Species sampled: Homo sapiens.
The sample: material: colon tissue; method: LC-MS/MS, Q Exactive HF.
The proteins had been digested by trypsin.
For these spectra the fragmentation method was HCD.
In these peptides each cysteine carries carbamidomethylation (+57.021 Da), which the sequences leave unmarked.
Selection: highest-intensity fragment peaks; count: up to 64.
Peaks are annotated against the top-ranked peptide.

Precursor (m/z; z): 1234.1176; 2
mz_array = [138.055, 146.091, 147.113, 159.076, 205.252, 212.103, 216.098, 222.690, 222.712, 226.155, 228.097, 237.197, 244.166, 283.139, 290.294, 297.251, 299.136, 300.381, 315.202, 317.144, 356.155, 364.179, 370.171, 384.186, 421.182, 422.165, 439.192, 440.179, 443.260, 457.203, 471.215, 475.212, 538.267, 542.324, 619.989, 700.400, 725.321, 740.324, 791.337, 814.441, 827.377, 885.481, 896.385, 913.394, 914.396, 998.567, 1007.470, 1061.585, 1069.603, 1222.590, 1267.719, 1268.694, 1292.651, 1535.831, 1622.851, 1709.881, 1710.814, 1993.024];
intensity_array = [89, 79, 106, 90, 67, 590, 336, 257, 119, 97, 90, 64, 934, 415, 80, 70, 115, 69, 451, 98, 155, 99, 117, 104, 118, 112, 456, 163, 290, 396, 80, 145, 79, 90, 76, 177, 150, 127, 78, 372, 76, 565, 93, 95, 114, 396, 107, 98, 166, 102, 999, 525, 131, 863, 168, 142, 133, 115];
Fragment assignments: 147.113 (y1), 159.076 (b2), 212.103 (internal-PN), 216.098 (internal-SQ), 226.155 (y2-18), 228.097 (b3-18), 244.166 (y2), 283.139 (internal-PNA), 299.136 (internal-TSQ-18), 315.202 (y3), 317.144 (internal-TSQ), 356.155 (b4-18), 370.171 (internal-PNAS), 384.186 (internal-TPNA), 443.260 (y4), 457.203 (b5-18), 475.212 (b5), 538.267 (internal-PGNPTA), 542.324 (y5), 700.400 (y7), 740.324 (b8-17), 814.441 (y8), 885.481 (y9), 913.394 (b10-18), 914.396 (b10-17), 998.567 (y10), 1069.603 (y11), 1267.719 (y13), 1535.831 (y16), 1622.851 (y17), 1709.881 (y18)
Suggested sequence: GTSQTPNASSPGNPTALANGTVQAPK at M+1 - 90%
Modifications: none
Calculated monoisotopic mass: 2465.2146 Da
Explained intensity: 71%
Bond coverage: 16 of 25
Protein: Lysophospholipid acyltransferase LPCAT4 (LPCAT4, Q643R3)
Protein positions: 495-520
Organism: Homo sapiens
Measured neutral mass: 2466.221 Da (M+1 peak)